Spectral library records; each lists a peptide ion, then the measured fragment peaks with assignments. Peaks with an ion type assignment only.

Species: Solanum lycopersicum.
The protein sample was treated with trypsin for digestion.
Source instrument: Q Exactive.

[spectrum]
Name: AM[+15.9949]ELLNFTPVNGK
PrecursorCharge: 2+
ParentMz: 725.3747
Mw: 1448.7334
    m/z (Th)         Int.        label
     120.081        0.144   F immonium
     129.103        0.237        y1-18
     147.113        0.125           y1
     155.082        0.142        b2-64
     197.129        0.116       int PV
     204.134        0.150           y2
     219.080        0.456           b2
     228.135        0.100       int LN
     277.086        0.118 int M[+15.9949]E
     284.125        0.113        b3-64
     301.151        0.101        y3-17
     311.171        0.097      int PVN
     318.177        0.344           y3
     348.122        0.610           b3
     390.171        0.110 int M[+15.9949]EL
     397.207        0.123        b4-64
     433.212        0.121           a4
     461.208        0.235           b4
     497.272        0.161        y5-17
     514.298        1.000           y5
     615.345        0.293           y6
     762.414        0.171           y7
     859.427        0.109        y8-17
     876.459        0.389           y8
     989.545        0.274           y9
    1231.663        0.185          y11
Estimated probability: 0.99

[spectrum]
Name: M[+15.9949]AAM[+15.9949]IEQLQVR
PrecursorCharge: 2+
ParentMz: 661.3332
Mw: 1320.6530
    m/z (Th)         Int.        label
     155.081        0.158        b2-64
     175.119        0.461           y1
     191.085        0.651           a2
     219.080        0.942           b2
     226.119        0.170        b3-64
     228.135        0.182       int QV
     262.122        0.138           a3
     290.118        0.546           b3
     402.249        0.172           y3
     437.156        0.138           b4
     629.332        0.148    prec-64^2
     643.391        0.619           y5
     772.428        0.837           y6
     885.517        1.000           y7
     968.550        0.515        y8-64
    1032.557        0.216           y8
    1039.593        0.555        y9-64
    1103.580        0.143           y9
Estimated probability: 0.99